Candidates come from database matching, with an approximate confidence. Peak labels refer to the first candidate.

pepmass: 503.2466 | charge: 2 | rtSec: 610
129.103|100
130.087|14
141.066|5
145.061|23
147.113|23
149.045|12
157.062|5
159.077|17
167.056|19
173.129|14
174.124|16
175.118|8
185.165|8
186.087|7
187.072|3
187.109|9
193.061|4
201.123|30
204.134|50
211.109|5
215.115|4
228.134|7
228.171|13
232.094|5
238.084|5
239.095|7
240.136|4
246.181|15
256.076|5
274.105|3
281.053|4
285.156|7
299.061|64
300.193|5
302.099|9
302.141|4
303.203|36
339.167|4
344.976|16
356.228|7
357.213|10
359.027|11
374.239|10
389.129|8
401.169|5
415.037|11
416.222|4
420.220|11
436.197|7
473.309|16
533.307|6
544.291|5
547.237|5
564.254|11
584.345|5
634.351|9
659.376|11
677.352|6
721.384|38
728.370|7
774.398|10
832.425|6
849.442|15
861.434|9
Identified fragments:
y1 +K: 147.11
y2 +V: 246.18
y3 +Q: 374.24
y4 +V: 473.31
y5 +E[Carbamidomethyl]: 659.38
y6 +D: 774.40
y7 +S: 861.43
b2 +SG: 145.06
b3 +S: 232.09
y1-H2O: 129.10
y1-NH3: 130.09
y2-H2O: 228.17
y3-H2O: 356.23
y3-NH3: 357.21
Proposed sequence: SGSDE[Carbamidomethyl]VQVK - moderate; alternatively SGSD[Carbamidomethyl]EVQVK - very weak
These differ only in where the modification sits.
Organism: Bos taurus | Observed mass: 1004.479 Da

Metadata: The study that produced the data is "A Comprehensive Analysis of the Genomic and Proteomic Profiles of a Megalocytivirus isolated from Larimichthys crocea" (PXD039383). The sample was taken from Megalocytivirus sp. The protease here was trypsin. The spectra come from Q Exactive HF, and fragmentation was by HCD.